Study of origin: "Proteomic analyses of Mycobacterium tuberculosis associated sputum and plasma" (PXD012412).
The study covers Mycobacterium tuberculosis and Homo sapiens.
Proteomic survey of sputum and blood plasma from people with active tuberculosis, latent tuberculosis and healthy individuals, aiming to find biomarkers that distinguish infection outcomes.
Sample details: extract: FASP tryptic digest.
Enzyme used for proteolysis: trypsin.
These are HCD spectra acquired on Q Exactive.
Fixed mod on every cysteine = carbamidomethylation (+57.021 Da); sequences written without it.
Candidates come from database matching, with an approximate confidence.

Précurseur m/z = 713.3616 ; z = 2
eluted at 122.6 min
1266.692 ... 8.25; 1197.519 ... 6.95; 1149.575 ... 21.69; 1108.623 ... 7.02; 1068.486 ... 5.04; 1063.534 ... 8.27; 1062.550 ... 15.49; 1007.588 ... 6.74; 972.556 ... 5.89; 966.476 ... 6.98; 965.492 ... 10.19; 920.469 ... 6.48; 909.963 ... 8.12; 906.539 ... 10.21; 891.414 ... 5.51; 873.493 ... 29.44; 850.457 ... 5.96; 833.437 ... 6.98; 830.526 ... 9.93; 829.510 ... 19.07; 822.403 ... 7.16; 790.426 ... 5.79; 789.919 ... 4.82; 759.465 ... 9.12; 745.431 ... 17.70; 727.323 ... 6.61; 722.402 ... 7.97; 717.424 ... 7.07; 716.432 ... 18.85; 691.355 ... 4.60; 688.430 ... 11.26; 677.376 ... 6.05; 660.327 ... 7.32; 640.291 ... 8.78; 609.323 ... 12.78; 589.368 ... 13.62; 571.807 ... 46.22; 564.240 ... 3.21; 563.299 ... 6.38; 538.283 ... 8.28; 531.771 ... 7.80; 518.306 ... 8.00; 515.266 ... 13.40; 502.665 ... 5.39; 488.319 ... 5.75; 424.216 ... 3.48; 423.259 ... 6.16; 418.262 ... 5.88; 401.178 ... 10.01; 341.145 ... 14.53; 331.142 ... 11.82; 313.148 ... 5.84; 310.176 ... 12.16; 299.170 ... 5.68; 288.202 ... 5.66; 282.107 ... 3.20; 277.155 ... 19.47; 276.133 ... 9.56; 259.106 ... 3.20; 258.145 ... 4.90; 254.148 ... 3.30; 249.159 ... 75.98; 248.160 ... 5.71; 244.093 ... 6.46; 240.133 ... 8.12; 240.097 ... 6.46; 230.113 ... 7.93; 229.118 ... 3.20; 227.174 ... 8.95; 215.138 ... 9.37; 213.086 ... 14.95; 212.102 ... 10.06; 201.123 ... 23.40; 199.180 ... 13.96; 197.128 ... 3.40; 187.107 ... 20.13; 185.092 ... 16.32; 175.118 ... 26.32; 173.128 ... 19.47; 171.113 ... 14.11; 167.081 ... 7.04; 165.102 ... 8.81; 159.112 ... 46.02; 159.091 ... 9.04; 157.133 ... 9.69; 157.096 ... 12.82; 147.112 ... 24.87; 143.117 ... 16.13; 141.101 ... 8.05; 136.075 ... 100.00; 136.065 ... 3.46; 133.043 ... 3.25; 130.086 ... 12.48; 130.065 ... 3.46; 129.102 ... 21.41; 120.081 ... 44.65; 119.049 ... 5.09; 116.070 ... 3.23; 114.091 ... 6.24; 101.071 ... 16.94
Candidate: YISPDQLADLYK, 99%
Modified residues: none | Calculated mass: 1424.7187 Da | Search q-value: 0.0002
Peak assignments: 101.071: Imm-Q; 129.102: y1-H2O+; 130.086: y1-NH3+; 136.075: Imm-Y; 147.112: y1+; 249.159: a2+; 277.155: b2+; 310.176: y2+; 341.145: internal PDQ; 423.259: y3+; 531.771: y9++; 538.283: y4+; 609.323: y5+; 640.291: internal PDQLAD; 722.402: y6+; 833.437: y7-NH3+; 850.457: y7+; 965.492: y8+; 1062.550: y9+; 1149.575: y10+